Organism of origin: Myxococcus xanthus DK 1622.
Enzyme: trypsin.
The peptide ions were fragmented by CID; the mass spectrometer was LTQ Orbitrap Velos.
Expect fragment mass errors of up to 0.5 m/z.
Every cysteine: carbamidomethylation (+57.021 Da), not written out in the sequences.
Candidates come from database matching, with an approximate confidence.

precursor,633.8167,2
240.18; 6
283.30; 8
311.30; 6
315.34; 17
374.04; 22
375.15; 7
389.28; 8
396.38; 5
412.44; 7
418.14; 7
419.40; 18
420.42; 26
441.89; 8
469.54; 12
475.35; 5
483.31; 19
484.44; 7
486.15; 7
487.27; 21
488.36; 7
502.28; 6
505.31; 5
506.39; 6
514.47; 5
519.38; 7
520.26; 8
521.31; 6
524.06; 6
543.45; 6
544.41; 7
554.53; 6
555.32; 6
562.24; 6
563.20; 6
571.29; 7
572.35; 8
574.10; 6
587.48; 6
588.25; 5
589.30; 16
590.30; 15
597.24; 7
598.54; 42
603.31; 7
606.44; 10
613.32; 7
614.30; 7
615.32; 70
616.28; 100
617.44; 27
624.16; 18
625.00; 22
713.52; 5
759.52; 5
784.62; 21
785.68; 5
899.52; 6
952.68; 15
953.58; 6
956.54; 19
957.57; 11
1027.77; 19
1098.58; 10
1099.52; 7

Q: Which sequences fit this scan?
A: APAAGDTEAPAPAK
Conf.: very strong, 99%

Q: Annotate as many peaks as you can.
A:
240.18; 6 b3+
283.30; 8 a4+
311.30; 6 b4+
315.34; 17 y3+
374.04; 22 ?
375.15; 7 ?
389.28; 8 ?
396.38; 5 ?
412.44; 7 ?
418.14; 7 ?
419.40; 18 ?
420.42; 26 ?
441.89; 8 ?
469.54; 12 ?
475.35; 5 ?
483.31; 19 b6+ or y5+
484.44; 7 ?
486.15; 7 ?
487.27; 21 ?
488.36; 7 ?
502.28; 6 ?
505.31; 5 ?
506.39; 6 ?
514.47; 5 y11++
519.38; 7 ?
520.26; 8 ?
521.31; 6 ?
524.06; 6 ?
543.45; 6 ?
544.41; 7 ?
554.53; 6 y6+
555.32; 6 ?
562.24; 6 ?
563.20; 6 ?
571.29; 7 ?
572.35; 8 ?
574.10; 6 ?
587.48; 6 ?
588.25; 5 ?
589.30; 16 ?
590.30; 15 ?
597.24; 7 ?
598.54; 42 y13++
603.31; 7 ?
606.44; 10 ?
613.32; 7 ?
614.30; 7 ?
615.32; 70 ?
616.28; 100 ?
617.44; 27 ?
624.16; 18 ?
625.00; 22 parent-H2O++
713.52; 5 b8+
759.52; 5 ?
784.62; 21 y8+ or b9+
785.68; 5 ?
899.52; 6 y9+
952.68; 15 b11+
953.58; 6 b11+ isotope
956.54; 19 y10+
957.57; 11 y10+ isotope
1027.77; 19 y11+
1098.58; 10 y12+
1099.52; 7 y12+ isotope

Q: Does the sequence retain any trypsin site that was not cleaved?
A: None were missed.